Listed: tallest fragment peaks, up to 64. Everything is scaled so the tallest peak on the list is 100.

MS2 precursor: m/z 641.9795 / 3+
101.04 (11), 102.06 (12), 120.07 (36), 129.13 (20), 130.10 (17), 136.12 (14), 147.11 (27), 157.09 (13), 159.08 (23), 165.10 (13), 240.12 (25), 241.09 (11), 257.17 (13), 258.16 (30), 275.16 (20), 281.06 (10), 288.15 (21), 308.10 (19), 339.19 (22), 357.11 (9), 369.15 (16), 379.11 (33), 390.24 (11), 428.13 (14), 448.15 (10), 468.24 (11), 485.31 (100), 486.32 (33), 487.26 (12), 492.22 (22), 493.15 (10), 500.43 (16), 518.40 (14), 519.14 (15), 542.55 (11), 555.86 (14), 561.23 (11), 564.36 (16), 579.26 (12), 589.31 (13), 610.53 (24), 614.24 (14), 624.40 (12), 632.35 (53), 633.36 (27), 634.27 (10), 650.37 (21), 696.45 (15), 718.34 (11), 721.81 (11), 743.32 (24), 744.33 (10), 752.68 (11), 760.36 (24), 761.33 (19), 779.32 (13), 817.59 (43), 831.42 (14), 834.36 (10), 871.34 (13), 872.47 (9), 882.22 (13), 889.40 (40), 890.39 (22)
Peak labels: y1 (147.11), y2 (275.16), y4 (485.31), y5 (632.35), y6 (760.36), b2 (308.10), b3 (379.11), b4 (492.22), b5 (579.26), b6 (650.37), b7 (779.32), b9²⁺ (518.40), y1-H2O (129.13), y2-H2O (257.17), y2-NH3 (258.16), y4-NH3 (468.24), b5-H2O (561.23), imm(F) (120.07), y4 13C (486.32), y5 13C (633.36)
Interpretation: FC(cam)ALSAEQQEQFPLQK (0.99)
Molecular formula: C85H130N22O27S
Monoisotopic mass: 1922.9196 Da
Error: -1.5 ppm
Share of listed intensity explained: 44%
Residues the ladder does not order: F1-C2, P13-L14

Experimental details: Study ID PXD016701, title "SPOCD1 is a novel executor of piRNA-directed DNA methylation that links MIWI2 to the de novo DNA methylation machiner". Sample organism: Mus musculus. Cleaved with trypsin. Instrument used: Orbitrap Fusion Lumos. Fragmentation used: HCD. Low-resolution MS/MS; allow 0.5 m/z on fragment masses.